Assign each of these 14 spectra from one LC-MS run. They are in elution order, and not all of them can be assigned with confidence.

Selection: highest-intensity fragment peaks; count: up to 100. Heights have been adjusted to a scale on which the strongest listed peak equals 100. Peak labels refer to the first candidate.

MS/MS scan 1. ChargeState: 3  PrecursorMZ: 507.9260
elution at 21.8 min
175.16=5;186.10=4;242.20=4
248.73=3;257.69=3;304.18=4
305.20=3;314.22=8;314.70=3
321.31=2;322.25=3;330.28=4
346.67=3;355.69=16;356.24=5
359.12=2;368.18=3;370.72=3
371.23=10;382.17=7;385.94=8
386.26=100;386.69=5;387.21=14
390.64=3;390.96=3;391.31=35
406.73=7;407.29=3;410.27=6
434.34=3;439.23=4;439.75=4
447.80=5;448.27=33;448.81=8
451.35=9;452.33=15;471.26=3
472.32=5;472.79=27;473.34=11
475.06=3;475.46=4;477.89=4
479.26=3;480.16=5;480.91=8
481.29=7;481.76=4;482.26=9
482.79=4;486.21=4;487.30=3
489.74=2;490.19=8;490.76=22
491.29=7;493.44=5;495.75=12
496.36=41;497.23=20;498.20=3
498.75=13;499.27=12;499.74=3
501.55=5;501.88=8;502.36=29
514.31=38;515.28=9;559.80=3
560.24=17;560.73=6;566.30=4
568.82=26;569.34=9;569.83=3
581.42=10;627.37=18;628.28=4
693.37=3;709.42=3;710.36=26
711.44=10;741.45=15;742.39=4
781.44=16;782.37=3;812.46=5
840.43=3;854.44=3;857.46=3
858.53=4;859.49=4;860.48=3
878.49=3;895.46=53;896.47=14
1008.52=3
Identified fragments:
- y1 +R, 175.16
- y3 +PN, 386.26
- y4 +Q, 514.31
- y5 +I, 627.37
- y5 2+, 314.22
- y6 +N, 741.45
- y6 2+, 371.23
- y7 +A, 812.46
- y7 2+, 406.73
- y8 2+ +E, 471.26
- b1 +[TMTpro]-M[Oxidation], 452.33
- b2 +E, 581.42
- b3 +E, 710.36
- b3 2+, 355.69
- b4 +A, 781.44
- b4 2+, 391.31
- b5 +N, 895.46
- b5 2+, 448.27
- b6 +I, 1008.52
- b7 2+ +Q, 568.82
- b6-H2O 2+, 495.75
- p-H2O 3+, 502.36
- y4 M+1, 515.28
- y5 M+1, 628.28
- b3 M+1, 711.44
- y6 M+1, 742.39
- b4 M+1, 782.37
- b5 M+1, 896.47
Likeliest peptide: [TMTpro]-M[Oxidation]EEANIQPNR, confident

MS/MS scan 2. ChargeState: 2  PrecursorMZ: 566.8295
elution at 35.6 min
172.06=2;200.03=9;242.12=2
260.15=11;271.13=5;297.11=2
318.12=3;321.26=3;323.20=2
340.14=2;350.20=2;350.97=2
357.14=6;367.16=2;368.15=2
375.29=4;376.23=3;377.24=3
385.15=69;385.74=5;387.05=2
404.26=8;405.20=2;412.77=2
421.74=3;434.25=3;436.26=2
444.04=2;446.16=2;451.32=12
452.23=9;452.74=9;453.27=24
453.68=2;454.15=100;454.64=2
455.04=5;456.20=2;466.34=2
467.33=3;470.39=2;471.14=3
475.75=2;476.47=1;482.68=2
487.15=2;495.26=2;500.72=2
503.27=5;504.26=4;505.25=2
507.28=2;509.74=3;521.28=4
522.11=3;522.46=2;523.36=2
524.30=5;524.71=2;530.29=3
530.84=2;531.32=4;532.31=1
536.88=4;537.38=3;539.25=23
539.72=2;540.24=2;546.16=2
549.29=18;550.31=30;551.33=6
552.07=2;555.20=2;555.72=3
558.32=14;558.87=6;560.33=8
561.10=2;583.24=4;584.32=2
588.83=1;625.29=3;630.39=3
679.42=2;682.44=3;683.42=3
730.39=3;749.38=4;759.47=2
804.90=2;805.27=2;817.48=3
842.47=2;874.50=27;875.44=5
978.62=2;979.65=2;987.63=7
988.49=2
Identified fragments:
- y1 +K[TMTpro], 451.32
- y2 +V, 550.31
- y3 +E, 679.42
- b3 +[Acetyl]-NVT, 357.14
- b4 +P, 454.15
- b5 +E, 583.24
- b6 +V, 682.44
- y1-NH3, 434.25
- y4-NH3, 759.47
- y2 M+1, 551.33
- b5 M+1, 584.32
Likeliest peptide: [Acetyl]-NVTPEVK[TMTpro], probable

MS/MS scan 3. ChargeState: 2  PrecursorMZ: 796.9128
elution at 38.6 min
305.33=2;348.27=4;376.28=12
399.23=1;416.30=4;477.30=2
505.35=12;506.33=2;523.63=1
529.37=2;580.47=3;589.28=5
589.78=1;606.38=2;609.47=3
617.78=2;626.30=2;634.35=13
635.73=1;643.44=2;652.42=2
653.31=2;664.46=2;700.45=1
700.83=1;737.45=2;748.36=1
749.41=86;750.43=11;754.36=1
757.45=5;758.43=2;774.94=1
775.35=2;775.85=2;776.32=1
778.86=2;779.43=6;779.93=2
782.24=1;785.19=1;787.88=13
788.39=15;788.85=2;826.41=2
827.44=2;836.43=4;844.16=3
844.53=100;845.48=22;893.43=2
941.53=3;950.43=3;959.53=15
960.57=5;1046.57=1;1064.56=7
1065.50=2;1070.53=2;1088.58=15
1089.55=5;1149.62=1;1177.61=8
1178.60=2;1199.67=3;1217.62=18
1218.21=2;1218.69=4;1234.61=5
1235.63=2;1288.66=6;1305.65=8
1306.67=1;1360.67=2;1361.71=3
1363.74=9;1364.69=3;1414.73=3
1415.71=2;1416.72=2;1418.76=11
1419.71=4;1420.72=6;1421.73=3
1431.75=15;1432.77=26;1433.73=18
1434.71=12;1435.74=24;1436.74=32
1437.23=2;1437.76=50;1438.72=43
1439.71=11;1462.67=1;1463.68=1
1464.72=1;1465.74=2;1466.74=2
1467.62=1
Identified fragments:
- y4, 416.30
- y5 +L, 529.37
- y6 +N, 643.44
- y8 +GG, 757.45
- y9 +S, 844.53
- y10 +D, 959.53
- y11 +E, 1088.58
- y12 +E, 1217.62
- y12 2+, 609.47
- b1 +[TMTpro]-A, 376.28
- b2 +E, 505.35
- b3 +E, 634.35
- b4 +D, 749.41
- b5 +S, 836.43
- b7 +GG, 950.43
- b8 +N, 1064.56
- b9 +L, 1177.61
- b10 +G, 1234.61
- b11 +A, 1305.65
- b12 +L, 1418.76
- y6-NH3, 626.30
- y9-NH3, 827.44
- y10-H2O, 941.53
- y11-H2O, 1070.53
- y12-H2O, 1199.67
- b11-NH3, 1288.66
- a1, 348.27
- p-H2O 2+, 787.88
- b2 M+1, 506.33
- b4 M+1, 750.43
- y8 M+1, 758.43
- y9 M+1, 845.48
- y10 M+1, 960.57
- b8 M+1, 1065.50
- y11 M+1, 1089.55
- b9 M+1, 1178.60
- b10 M+1, 1235.63
- b11 M+1, 1306.67
- b12 M+1, 1419.71
Likeliest peptide: [TMTpro]-AEEDSGGNLGALR, confident

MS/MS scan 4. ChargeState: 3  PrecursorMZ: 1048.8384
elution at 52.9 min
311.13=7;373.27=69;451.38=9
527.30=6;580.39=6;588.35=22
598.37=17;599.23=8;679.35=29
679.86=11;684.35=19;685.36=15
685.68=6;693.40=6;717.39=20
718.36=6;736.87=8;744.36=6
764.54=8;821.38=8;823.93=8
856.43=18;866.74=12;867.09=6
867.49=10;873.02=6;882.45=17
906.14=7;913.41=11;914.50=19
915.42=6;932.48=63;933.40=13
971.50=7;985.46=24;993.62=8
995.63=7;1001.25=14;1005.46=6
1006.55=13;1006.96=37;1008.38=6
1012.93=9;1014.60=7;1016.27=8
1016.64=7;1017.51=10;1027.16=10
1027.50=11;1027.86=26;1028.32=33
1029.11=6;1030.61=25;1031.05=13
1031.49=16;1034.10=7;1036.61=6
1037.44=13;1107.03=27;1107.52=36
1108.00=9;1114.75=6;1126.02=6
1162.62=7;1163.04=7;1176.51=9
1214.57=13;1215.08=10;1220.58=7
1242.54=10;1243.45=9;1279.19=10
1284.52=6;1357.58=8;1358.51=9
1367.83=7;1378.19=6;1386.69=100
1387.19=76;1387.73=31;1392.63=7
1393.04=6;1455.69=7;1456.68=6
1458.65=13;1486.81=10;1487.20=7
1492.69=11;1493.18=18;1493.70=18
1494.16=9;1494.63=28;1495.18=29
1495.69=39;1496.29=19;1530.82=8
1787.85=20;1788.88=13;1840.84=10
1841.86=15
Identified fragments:
- y3 +PTR, 373.27
- y12, 1357.58
- y12 2+, 679.35
- y13 2+ +D, 736.87
- y20 2+, 1107.52
- y22 2+ +SQ, 1214.57
- y23 2+ +E, 1279.19
- y25 2+ +PE, 1392.63
- b3 +[TMTpro]-GPE, 588.35
- b4 +E, 717.39
- b6 +SQ, 932.48
- b10, 1367.83
- b10 2+, 684.35
- b11 +Y, 1530.82
- b14 +AAD, 1787.85
- b23 2+, 1386.69
- y8-NH3, 882.45
- y13-NH3, 1455.69
- b6-H2O, 914.50
- b16-H2O 2+, 1014.60
- b18-H2O 2+, 1114.75
- b4 M+1, 718.36
- b6 M+1, 933.40
- y13-NH3 M+1, 1456.68
- b14 M+1, 1788.88
Likeliest peptide: [TMTpro]-GPEESQPPQLYAADEEEAPGTRDPTR, probable

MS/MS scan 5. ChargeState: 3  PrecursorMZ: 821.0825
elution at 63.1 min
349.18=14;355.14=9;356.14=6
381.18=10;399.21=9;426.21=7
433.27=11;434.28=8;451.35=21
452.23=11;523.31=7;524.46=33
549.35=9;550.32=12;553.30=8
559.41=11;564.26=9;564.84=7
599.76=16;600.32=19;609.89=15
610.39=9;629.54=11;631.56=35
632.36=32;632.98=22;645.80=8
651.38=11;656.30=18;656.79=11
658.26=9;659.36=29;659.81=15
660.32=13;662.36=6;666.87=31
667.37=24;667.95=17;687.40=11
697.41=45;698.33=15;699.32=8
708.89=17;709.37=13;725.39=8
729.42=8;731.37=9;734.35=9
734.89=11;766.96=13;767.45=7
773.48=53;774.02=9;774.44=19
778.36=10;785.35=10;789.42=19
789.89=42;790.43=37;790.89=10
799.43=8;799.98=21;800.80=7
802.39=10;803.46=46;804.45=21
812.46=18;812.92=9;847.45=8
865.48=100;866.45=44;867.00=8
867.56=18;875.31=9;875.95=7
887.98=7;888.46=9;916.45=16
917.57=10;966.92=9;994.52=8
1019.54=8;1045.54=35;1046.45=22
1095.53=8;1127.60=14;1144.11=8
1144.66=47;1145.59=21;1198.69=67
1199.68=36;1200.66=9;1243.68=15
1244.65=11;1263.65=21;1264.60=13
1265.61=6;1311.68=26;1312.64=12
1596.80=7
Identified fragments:
- y5, 600.32
- y6 +P, 697.41
- y6 2+, 349.18
- y8 +PA, 865.48
- y8 2+, 433.27
- y9 +E, 994.52
- y10 +T, 1095.53
- y12 +PA, 1263.65
- b4, 773.48
- b7 +PQE, 1127.60
- b8 +A, 1198.69
- b11 2+ +PAT, 734.35
- b12 +E, 1596.80
- b19 2+, 1144.11
- b11-H2O 2+, 725.39
- b12-H2O 2+, 789.89
- b17-H2O 2+, 1019.54
- y6 M+1, 698.33
- y8 M+1, 866.45
- b8 M+1, 1199.68
- y12 M+1, 1264.60
Likeliest peptide: [TMTpro]-EPELPQEAPATEPAPPPAC[Carbamidomethyl]R, confident

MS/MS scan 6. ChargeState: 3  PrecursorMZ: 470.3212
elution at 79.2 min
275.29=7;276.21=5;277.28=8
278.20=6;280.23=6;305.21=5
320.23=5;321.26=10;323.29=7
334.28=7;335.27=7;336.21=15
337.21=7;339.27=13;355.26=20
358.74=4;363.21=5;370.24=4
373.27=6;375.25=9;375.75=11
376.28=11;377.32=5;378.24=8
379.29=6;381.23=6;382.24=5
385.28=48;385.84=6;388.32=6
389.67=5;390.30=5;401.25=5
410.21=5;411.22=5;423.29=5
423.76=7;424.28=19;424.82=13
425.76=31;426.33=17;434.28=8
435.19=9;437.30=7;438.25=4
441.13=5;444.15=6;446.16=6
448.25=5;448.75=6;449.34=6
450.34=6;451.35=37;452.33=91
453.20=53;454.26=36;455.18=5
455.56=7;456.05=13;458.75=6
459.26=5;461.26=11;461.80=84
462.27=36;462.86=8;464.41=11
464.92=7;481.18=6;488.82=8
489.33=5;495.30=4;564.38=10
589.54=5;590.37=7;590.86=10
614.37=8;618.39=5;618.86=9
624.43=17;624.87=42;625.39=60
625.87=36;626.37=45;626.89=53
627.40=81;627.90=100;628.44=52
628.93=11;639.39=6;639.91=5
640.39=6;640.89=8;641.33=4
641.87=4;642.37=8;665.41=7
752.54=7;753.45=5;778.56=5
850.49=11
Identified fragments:
- y1 +K[TMTpro], 451.35
- y2 +L, 564.38
- y3 +T, 665.41
- y4 +L, 778.56
- b1 +[TMTpro]-R, 461.26
- p-H2O 3+, 464.41
Likeliest peptide: [TMTpro]-RGILTLK[TMTpro], likely

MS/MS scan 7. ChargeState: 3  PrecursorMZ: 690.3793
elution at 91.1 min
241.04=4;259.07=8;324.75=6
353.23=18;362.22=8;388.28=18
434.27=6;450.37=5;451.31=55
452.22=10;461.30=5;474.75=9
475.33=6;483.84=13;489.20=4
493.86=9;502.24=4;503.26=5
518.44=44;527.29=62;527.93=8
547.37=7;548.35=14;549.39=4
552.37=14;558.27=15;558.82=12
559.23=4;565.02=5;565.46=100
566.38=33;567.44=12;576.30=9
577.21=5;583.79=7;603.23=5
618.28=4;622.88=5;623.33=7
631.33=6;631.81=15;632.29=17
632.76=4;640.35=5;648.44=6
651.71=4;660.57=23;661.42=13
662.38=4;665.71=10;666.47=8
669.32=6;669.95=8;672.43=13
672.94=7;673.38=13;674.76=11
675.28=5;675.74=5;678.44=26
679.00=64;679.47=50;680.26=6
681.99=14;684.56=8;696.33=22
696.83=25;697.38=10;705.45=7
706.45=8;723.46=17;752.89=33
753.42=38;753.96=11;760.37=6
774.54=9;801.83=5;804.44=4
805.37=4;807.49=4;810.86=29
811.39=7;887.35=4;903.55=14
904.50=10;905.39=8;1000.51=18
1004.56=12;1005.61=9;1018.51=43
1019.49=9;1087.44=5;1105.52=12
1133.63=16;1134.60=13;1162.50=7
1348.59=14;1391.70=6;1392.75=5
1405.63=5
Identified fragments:
- y1 +K[TMTpro], 451.31
- y2 +N, 565.46
- y3 +I, 678.44
- y4 +E, 807.49
- y7 2+ +TEE, 583.79
- y8 2+ +E, 648.44
- y9 2+ +N, 705.45
- b1 +[TMTpro]-E, 434.27
- b4 +LLN, 774.54
- b5 +E, 903.55
- b6 +T, 1004.56
- b7 +E, 1133.63
- b8 2+ +E, 631.81
- b9 +E, 1391.70
- b10 2+ +I, 752.89
- y2-NH3, 548.35
- b6-H2O 2+, 493.86
- b8-H2O 2+, 622.88
- b3 or y3-H2O, 660.57
- b9 2+ or y9-H2O 2+, 696.33
- y1 M+1, 452.22
- y2-NH3 M+1, 549.39
- y2 M+1, 566.38
- b5 M+1, 904.50
- b6 M+1, 1005.61
- b7 M+1, 1134.60
Likeliest peptide: [TMTpro]-ELLNETEEEINK[TMTpro], confident

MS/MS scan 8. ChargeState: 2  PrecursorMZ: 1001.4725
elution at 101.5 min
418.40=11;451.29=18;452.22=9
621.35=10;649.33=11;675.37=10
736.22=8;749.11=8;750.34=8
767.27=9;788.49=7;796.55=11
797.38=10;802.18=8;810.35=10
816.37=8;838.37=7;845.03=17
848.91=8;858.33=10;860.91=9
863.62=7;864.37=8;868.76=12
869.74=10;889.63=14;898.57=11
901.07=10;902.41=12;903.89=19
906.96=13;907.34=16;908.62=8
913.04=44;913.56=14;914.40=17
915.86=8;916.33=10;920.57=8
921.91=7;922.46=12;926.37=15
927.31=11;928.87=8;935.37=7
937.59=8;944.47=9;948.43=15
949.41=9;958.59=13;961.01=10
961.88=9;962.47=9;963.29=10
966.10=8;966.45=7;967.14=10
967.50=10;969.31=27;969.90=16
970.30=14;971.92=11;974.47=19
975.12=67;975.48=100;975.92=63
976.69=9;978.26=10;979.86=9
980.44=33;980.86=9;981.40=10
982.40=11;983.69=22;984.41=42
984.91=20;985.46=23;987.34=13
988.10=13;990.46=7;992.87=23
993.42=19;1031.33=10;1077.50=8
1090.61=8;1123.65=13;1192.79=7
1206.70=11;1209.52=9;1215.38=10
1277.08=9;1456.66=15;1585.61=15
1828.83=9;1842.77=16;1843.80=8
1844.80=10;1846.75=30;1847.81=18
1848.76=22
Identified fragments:
- y5, 649.33
- b1 +[TMTpro]-L, 418.40
- b3 +EQ, 675.37
- b4 +L, 788.49
- b5 +C[Carbamidomethyl], 948.43
- b6 +E, 1077.50
- b7 +E, 1206.70
- y7-H2O, 907.34
- a5, 920.57
- b5 M+1, 949.41
Likeliest peptide: [TMTpro]-LEQLC[Carbamidomethyl]EEFSEEER, probable

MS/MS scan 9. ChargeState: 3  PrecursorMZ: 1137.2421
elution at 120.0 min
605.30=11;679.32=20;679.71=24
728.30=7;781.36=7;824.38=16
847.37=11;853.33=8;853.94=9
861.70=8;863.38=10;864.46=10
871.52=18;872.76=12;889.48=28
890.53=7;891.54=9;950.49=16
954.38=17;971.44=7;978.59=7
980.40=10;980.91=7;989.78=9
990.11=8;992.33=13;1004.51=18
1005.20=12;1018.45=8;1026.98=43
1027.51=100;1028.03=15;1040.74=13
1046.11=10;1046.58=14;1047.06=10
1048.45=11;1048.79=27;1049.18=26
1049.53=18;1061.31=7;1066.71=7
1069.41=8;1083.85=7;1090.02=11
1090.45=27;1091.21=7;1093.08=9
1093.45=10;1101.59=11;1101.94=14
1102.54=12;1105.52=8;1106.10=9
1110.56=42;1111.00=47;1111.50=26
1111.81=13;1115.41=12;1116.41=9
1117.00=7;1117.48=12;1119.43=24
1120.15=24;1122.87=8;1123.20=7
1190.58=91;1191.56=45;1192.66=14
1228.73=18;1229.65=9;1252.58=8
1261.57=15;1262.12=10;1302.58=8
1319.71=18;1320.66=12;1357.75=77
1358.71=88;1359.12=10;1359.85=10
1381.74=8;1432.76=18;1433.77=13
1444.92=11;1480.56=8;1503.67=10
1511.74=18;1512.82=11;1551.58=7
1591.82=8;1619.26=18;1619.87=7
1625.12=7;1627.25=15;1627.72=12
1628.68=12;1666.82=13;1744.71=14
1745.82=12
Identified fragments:
- y9, 1093.45
- y10 +P, 1190.58
- y11 +E, 1319.71
- y12 +L, 1432.76
- y13 +A, 1503.67
- y15 2+ +GS, 824.38
- y19 2+, 978.59
- y20 2+ +P, 1026.98
- b5, 889.48
- b8 +PEL, 1228.73
- b9 +E, 1357.75
- b17 2+, 989.78
- b18 2+ +L, 1046.11
- b19 2+ +E, 1111.00
- y11-NH3, 1302.58
- b5-H2O, 871.52
- b12-NH3, 1591.82
- b11 or b26 2+, 1511.74
- y10 M+1, 1191.56
- b8 M+1, 1229.65
- y11 M+1, 1320.66
- y12 M+1, 1433.77
Likeliest peptide: [TMTpro]-GRELEPELEPGPGPGSALEPGEEFEIVDR, confident

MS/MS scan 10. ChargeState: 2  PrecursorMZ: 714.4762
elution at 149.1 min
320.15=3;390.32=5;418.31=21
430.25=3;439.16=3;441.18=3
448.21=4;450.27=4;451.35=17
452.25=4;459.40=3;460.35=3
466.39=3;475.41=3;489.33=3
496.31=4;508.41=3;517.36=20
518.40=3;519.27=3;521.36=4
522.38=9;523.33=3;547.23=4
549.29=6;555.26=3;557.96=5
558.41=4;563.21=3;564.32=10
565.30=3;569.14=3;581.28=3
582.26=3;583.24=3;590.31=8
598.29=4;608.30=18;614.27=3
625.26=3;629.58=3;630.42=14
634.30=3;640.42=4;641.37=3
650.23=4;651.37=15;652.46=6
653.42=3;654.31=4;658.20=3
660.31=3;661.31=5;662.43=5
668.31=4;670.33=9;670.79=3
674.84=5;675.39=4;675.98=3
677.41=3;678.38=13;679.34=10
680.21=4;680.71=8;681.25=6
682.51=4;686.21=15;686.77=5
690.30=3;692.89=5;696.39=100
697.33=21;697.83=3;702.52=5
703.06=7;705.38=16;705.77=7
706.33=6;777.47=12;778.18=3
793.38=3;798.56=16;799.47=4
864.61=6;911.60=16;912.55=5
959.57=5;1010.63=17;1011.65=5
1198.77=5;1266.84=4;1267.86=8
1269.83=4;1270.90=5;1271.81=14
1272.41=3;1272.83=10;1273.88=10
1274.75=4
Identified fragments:
- y1 +K[TMTpro], 451.35
- y2 +L, 564.32
- y3 +S, 651.37
- y4 +F, 798.56
- y5 +L, 911.60
- y6 +V, 1010.63
- b1 +[TMTpro]-L, 418.31
- b2 +V, 517.36
- b3 +L, 630.42
- b4 +F, 777.47
- b5 +S, 864.61
- b6-H2O, 959.57
- a1, 390.32
- a2, 489.33
- p-H2O 2+, 705.38
- y1 M+1, 452.25
- b2 M+1, 518.40
- y2 M+1, 565.30
- y3 M+1, 652.46
- y4 M+1, 799.47
- y5 M+1, 912.55
- y6 M+1, 1011.65
Likeliest peptide: [TMTpro]-LVLFSLK[TMTpro], confident

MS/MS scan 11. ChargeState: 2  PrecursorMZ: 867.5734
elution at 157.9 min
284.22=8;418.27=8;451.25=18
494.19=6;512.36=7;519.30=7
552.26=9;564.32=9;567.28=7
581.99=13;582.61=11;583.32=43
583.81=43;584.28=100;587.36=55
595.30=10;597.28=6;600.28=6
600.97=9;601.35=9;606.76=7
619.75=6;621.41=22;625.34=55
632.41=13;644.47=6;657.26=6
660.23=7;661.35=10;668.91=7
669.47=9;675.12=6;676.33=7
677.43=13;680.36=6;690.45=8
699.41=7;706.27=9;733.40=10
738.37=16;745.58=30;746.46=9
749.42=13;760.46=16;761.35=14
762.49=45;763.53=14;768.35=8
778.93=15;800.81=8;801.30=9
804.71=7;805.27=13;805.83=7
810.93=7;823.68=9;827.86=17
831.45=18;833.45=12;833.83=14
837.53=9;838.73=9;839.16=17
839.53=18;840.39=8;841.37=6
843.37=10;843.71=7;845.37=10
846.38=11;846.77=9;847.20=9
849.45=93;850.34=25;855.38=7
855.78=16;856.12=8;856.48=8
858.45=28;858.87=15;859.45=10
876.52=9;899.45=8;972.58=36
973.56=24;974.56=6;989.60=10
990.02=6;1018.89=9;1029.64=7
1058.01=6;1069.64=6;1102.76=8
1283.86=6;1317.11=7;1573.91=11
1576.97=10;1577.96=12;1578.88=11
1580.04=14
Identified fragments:
- y1 +K[TMTpro], 451.25
- y2 +T, 552.26
- y4 +PL, 762.49
- y5 +N, 876.52
- y6 +L, 989.60
- y7 +I, 1102.76
- b1 +[TMTpro]-L, 418.27
- b2 +T, 519.30
- b3 +L, 632.41
- b4 +I, 745.58
- b6 +LN, 972.58
- b7 +P, 1069.64
- b9 +LT, 1283.86
- p-H2O 2+, 858.87
- b4 M+1, 746.46
- y4 M+1, 763.53
- b6 M+1, 973.56
Likeliest peptide: [TMTpro]-LTLILNPLTK[TMTpro], probable

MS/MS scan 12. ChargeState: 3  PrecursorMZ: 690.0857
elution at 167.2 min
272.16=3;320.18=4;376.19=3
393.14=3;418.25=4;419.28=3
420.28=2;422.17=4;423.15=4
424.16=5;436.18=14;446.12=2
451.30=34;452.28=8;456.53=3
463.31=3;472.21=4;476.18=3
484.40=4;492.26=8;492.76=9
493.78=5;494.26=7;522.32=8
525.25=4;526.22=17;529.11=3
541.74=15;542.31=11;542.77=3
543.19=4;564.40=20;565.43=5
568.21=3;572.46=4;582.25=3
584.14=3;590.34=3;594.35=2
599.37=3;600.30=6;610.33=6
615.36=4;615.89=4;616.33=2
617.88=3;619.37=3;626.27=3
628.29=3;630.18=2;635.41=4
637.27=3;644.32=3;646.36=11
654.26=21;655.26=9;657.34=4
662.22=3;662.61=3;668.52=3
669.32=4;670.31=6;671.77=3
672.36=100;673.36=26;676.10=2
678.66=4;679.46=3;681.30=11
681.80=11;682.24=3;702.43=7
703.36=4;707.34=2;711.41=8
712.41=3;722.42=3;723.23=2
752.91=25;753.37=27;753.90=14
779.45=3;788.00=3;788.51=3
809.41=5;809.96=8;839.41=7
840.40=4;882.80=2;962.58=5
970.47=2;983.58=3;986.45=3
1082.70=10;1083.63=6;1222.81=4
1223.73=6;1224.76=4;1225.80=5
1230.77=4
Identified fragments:
- y1 +K[TMTpro], 451.30
- y2 +L, 564.40
- y3 +M[Oxidation], 711.41
- y4 +Q, 839.41
- y8 2+, 635.41
- b1 +[TMTpro]-L, 418.25
- b4 +NVA, 702.43
- b7 +PLA, 983.58
- b7 2+, 492.76
- b8 +V, 1082.70
- b8 2+, 541.74
- b11 2+ +FQM[Oxidation], 753.37
- b12 2+ +L, 809.96
- y1 M+1, 452.28
- y2 M+1, 565.43
- b4 M+1, 703.36
- y3 M+1, 712.41
- y4 M+1, 840.40
- b8 M+1, 1083.63
Likeliest peptide: [TMTpro]-LNVAPLAVFQM[Oxidation]LK[TMTpro], probable

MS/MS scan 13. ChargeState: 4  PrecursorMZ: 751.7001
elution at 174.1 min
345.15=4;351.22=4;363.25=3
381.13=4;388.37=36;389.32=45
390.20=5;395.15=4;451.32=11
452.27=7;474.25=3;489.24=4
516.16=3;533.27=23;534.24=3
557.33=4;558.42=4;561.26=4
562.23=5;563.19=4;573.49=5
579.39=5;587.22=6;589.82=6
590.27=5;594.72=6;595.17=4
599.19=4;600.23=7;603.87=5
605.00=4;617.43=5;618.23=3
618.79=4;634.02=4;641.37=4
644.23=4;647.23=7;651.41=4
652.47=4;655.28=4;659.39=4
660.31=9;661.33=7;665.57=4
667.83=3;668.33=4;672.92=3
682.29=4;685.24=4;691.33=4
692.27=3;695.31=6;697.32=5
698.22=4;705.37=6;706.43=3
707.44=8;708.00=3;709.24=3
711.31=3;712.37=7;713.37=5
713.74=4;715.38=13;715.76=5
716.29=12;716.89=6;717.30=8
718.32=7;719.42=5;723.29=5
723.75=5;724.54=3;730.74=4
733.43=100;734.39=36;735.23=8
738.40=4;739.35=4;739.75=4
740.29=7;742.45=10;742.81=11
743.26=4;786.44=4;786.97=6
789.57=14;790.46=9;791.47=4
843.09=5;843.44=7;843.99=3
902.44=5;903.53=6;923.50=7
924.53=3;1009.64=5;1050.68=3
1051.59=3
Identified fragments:
- y1 +K[TMTpro], 451.32
- y2 +Q, 579.39
- y4 +PL, 789.57
- b3 +[TMTpro]-YSL, 668.33
- b6 +PAS, 923.50
- b10 2+, 660.31
- y4 M+1, 790.46
- b6 M+1, 924.53
Likeliest peptide: [TMTpro]-YSLPASPSVILPIQVMLTPLQK[TMTpro], probable

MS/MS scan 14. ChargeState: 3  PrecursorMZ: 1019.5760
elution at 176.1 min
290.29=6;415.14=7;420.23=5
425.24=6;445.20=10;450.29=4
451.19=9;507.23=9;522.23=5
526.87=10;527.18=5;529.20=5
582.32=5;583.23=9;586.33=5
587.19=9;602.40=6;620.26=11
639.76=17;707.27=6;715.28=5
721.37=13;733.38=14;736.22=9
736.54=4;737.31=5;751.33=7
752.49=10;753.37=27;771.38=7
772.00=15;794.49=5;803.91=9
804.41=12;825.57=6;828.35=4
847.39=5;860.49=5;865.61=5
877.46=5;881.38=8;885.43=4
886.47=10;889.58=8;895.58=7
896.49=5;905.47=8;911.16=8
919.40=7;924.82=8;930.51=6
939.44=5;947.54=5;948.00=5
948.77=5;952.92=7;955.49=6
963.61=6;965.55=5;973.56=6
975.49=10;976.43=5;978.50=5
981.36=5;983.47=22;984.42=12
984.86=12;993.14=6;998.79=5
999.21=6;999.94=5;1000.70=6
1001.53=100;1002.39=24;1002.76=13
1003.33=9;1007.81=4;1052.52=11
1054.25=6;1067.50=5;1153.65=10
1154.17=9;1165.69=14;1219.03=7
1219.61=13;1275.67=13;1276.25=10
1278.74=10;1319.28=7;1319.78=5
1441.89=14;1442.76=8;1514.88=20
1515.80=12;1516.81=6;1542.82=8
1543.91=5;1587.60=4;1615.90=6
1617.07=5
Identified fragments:
- y4, 420.23
- y5 +S, 507.23
- y6 +L, 620.26
- y7 +I, 733.38
- y8 +A, 804.41
- y9 +T, 905.47
- y16, 1615.90
- b3 +[TMTpro]-IAL, 602.40
- b6 +TDA, 889.58
- b6 2+, 445.20
- b7 +Y, 1052.52
- b7 2+, 526.87
- b8 +L, 1165.69
- b9 +L, 1278.74
- b10 2+ +Y, 721.37
- b11 +T, 1542.82
- b11 2+, 772.00
- b15 2+, 984.86
- b22 2+, 1319.28
- y10-NH3, 1001.53
- b15-H2O 2+, 975.49
- b19-H2O 2+, 1153.65
- b21 2+ or y24-H2O 2+, 1275.67
- b25 2+ or b10, 1441.89
- y15 or a11, 1514.88
- y10-NH3 M+1, 1002.39
- b11 M+1, 1543.91
- y16 M+1, 1617.07
Likeliest peptide: [TMTpro]-IALTDAYLLYTPSQIALTAILSSASR, confident

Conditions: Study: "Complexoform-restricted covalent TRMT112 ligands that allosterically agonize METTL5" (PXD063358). The sample derives from Homo sapiens. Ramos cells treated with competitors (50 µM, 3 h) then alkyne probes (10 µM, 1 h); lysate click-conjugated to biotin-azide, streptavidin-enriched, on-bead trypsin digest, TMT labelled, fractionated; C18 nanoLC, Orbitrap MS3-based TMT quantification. Sample conditions: strain: Ramos; material: cells; extract: streptavidin enrichment of probe-labelled proteins (protein-directed ABPP); method: TMT multiplex, MS3, Orbitrap; multiplexed conditions: DMSO or competitors FWG-1A, FWG-1B, FWG-2A, FWG-2B (50 µM, 3 h) followed by alkyne probes FWG-3A, FWG-3B, FWG-4A, FWG-4B (10 µM, 1 h); fraction: 03. Protease for the digest: trypsin. Fragmentation method: CID. Expect fragment mass errors of up to 0.5 m/z.